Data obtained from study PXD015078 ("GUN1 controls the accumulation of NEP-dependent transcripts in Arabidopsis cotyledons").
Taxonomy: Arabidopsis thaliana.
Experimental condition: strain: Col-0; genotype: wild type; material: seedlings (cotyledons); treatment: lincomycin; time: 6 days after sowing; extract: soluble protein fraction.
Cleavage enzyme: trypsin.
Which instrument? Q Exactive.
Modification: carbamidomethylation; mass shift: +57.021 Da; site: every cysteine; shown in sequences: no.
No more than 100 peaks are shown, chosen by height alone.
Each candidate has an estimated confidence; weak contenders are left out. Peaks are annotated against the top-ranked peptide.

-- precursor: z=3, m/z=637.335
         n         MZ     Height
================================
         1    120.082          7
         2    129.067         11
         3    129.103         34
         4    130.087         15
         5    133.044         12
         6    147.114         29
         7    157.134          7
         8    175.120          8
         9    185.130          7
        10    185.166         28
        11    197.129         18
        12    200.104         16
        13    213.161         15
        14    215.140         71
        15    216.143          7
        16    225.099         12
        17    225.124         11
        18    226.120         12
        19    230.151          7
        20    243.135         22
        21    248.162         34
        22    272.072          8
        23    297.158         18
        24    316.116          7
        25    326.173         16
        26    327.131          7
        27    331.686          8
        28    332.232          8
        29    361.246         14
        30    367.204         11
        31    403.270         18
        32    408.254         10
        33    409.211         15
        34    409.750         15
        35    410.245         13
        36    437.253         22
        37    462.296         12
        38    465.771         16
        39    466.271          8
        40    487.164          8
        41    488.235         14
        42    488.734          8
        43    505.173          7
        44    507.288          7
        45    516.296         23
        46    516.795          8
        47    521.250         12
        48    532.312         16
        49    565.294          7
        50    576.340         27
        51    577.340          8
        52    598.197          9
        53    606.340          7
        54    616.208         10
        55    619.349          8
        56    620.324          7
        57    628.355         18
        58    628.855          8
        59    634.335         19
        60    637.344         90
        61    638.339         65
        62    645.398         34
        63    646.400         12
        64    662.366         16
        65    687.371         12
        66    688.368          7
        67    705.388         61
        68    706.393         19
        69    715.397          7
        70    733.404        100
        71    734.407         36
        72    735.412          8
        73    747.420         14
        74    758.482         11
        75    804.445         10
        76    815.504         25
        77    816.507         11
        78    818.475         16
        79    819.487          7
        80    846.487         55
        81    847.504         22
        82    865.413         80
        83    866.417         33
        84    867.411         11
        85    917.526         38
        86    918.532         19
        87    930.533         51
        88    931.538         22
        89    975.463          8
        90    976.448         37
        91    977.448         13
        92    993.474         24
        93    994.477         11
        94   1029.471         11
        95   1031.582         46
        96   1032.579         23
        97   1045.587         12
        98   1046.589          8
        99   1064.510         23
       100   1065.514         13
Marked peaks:
ion	m/z
b(7)	733.404
y(7)	865.413
TL internal	215.140
y(6)	705.388
b(8)	846.487
b(9)	917.526
y(8)-NH3	976.448
b(7) M+1	734.407
y(1)-H2O	129.103
y(2)	248.162
y(7) M+1	866.417
y(1)	147.114
a(2)	185.166
y(5)	576.340
y(8)	993.474
y(9)	1064.510
b(5)-H2O	516.296
b(4)	437.253
y(6) M+1	706.393
b(9) M+1	918.532
PQA internal	297.158
TL-H2O internal	197.129
b(6)	662.366
QA internal	200.104
b(2)	213.161
y(1)-NH3	130.087
y(3)	361.246
y(8)-H2O++	488.235
PQAL internal	410.245
y(9) M+1	1065.514
y(8)-NH3 M+1	977.448
Imm-C(cam)	133.044
y(4)	462.296
b(10)	1045.587
y(6)-H2O	687.371
PQ internal	226.120
SH internal	225.099
b(7)++	367.204
y(8) M+1	994.477
b(6)++	331.686
b(10) M+1	1046.589
y(8)-H2O++ M+1	488.734
y(5) M+1	577.340
y(8)-H2O	975.463
b(7) M+2	735.412
y(2)-H2O	230.151
y(6)-H2O M+1	688.368
b(7)-H2O	715.397
AL internal	185.130
AL-CO internal	157.134
TL internal M+1	216.143
CENT internal	505.173
Match: VLSHPQALAQCENTLTK, probability 0.99
Modifications: only the fixed ones; Chemical formula: C81H136N24O27S; Calculated mass: 1908.9727 Da; Matched intensity: 58%; Bonds covered: 13 of 16; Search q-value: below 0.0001; Order not fixed by the main ion series: V1-L2, S3-H4, P5-Q6